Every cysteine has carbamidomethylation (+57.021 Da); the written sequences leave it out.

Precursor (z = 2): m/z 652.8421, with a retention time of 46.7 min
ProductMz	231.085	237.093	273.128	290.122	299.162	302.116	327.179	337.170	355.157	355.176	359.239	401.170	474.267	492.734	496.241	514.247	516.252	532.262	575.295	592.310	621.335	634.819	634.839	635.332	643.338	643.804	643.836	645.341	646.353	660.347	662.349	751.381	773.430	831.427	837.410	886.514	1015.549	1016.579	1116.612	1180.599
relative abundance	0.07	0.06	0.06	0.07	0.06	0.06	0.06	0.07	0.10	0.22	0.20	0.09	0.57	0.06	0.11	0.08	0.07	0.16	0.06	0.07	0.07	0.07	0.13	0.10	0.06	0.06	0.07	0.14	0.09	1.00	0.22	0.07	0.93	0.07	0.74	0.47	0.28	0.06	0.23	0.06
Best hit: STTELLWDAIR
Confidence: almost certain, 99%
Alternatives: -
Elemental formula: C58H93N15O19
Bond coverage: 7 of 10
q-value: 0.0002
Protein match: DNA translocase FtsK (ftsK, Q9A262)
Position in protein: 8-18
Taxon: Caulobacter vibrioides
Order taken from the database: S1-T2, A9-R11
Peak assignments:
302.12: internal-WD
359.24: y3
401.17: b4-H2O
474.27: y4
514.25: b5-H2O
532.26: b5
643.84: prec-H2O^2
645.34: b6
660.35: y5
773.43: y6
831.43: b7
886.51: y7
1015.55: y8
1116.61: y9

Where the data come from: The sample was obtained from Caulobacter vibrioides NA1000. Conditions of this sample: strain: NA1000; medium: PYE. Digestion protease: trypsin. The instrument used was timsTOF Pro.